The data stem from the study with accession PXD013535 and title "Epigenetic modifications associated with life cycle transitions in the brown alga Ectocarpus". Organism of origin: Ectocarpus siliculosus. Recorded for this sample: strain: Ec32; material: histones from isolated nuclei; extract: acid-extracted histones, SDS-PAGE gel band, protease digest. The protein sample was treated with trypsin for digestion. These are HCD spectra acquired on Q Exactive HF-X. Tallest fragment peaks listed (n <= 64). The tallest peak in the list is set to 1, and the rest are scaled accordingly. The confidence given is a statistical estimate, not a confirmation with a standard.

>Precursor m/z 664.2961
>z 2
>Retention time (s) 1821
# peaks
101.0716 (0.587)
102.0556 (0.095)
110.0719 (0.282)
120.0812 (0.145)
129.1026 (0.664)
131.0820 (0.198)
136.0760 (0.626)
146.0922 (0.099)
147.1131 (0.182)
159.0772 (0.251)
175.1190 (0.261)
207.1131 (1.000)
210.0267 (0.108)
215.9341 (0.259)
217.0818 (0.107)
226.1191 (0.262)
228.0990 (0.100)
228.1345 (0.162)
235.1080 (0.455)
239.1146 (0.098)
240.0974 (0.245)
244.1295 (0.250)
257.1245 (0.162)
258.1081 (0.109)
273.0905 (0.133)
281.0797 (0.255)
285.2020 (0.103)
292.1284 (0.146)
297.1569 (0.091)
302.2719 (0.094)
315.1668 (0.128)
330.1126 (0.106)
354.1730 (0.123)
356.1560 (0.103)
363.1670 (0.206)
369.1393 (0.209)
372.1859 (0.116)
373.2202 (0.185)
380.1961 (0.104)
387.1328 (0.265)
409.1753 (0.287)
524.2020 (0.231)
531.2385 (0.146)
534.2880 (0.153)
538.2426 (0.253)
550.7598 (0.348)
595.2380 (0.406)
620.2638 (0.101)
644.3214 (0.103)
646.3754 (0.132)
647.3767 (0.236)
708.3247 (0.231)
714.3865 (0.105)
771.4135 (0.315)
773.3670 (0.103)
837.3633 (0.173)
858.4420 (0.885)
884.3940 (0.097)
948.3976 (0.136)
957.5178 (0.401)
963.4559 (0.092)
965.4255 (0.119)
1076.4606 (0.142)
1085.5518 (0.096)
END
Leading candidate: AYQQELADKM(ox)D (99%)
Modifications: oxidation on M10; Molecular formula: C55H86N14O22S; Mass error: +1.1 ppm; Share of listed intensity explained: 41%; Backbone bonds with an ion: 8 of 10; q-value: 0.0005; Protein: Cyclin-dependent kinases regulatory subunit (Esi_0085_0076, D7G7T5); Position in protein: 92-102; Organism: Ectocarpus siliculosus; Precursor neutral mass: 1326.578 Da; Specificity: one end was not made by the enzyme; Residues whose order the peaks leave open: A1-Y2, M10-D11
Peaks accounted for:
  101.0716 imm Q
  102.0556 imm E
  136.0760 imm Y
  207.1131 a2+
  217.0818 y2-CH4SO+
  235.1080 b2+
  281.0797 y2+
  315.1668 int. ADK
  363.1670 b3+
  409.1753 y3+
  524.2020 y4+
  531.2385 y5-CH4SO+
  538.2426 y9-H2O++
  595.2380 y5+
  620.2638 b5+
  644.3214 y6-CH4SO+
  708.3247 y6+
  773.3670 y7-CH4SO+
  837.3633 y7+
  948.3976 y8-NH3+
  965.4255 y8+
  1076.4606 y9-NH3+